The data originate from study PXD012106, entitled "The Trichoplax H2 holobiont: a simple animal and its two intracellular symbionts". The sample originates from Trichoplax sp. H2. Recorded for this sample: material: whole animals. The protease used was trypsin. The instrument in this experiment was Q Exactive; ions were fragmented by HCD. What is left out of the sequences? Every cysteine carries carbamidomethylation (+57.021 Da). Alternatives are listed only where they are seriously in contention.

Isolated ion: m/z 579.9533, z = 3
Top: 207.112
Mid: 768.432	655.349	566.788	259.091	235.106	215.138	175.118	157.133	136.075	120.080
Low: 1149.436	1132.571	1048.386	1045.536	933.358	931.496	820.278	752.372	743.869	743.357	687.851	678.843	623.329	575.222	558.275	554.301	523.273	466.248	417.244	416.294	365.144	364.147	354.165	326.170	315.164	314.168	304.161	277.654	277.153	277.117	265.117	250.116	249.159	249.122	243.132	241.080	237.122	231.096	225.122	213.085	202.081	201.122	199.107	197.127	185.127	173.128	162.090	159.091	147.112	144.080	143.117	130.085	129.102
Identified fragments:
175.12: y1 +R
304.16: y2 +E
417.24: y3 +I
554.30: y4 +H
277.65: y4++
655.35: y5 +T
768.43: y6 +I
931.50: y7 +Y
466.25: y7++
1045.54: y8 +N
523.27: y8++
1132.57: y9 +S
566.79: y9++
623.33: y10++ +I
687.85: y11++ +E
752.37: y12++ +E
235.11: b2 +SF
364.15: b3 +E
558.28: y9-NH3++
678.84: y11-H2O++
207.11: a2
173.13: int. IS-CO
197.13: int. IT-H2O
201.12: int. IS
202.08: int. SN
215.14: int. IT
225.12: int. EI-H2O
231.10: int. EE-CO
241.08: int. EE-H2O
243.13: int. EI
249.12: int. FE-CO
249.16: int. YI-CO
259.09: int. EE
277.12: int. FE
277.15: int. YI
315.16: int. ISN
365.14: int. SNY
120.08: imm F
136.08: imm Y
Plausible peptides:
* SFEEISNYITHIER (prob. 99%)
Mods: none | Share of listed intensity explained: 79% | Backbone bonds with an ion: 12 of 13 | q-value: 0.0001 | Observed mass: 1736.838 Da